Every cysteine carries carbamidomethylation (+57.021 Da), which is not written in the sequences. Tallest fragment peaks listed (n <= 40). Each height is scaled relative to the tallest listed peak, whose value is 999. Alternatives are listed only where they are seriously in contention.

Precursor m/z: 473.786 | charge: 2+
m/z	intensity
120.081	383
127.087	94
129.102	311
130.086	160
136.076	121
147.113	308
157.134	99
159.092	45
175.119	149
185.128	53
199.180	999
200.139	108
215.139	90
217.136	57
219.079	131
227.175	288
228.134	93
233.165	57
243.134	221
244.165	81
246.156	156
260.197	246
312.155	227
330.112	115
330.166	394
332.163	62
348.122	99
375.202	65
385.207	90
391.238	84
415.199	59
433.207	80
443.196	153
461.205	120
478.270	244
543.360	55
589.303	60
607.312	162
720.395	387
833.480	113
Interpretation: LLLESMIK
Reliability: 0.99
Lower-ranked matches: nothing close
Modifications: none
Elemental formula: C43H79N9O12S
Monoisotopic mass: 945.5569 Da
Share of listed intensity explained: 71%
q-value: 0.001
Protein: Tetratricopeptide repeat protein (TDE_1372, Q73MY4)
Taxon: Treponema denticola
Observed mass: 945.557 Da
Order taken from the database: none
Peak labels:
m/z 129.102: y1-H2O
m/z 130.086: y1-NH3
m/z 147.113: y1
m/z 199.180: a2
m/z 215.139: internal LE-CO
m/z 219.079: internal SM
m/z 227.175: b2
m/z 243.134: internal LE
m/z 260.197: y2
m/z 312.155: internal LES-H2O
m/z 330.112: internal ESM-H2O
m/z 330.166: internal LES
m/z 332.163: internal SMI
m/z 348.122: internal ESM
m/z 391.238: y3
m/z 461.205: internal LESM
m/z 478.270: y4
m/z 589.303: y5-H2O
m/z 607.312: y5
m/z 720.395: y6
m/z 833.480: y7

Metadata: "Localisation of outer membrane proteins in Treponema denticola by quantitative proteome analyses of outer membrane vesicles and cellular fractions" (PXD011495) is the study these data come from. The sample material stems from Treponema denticola ATCC 35405. Experimental condition: strain: ATCC 35405. The sample was digested using trypsin. What were the spectra measured on? Q Exactive.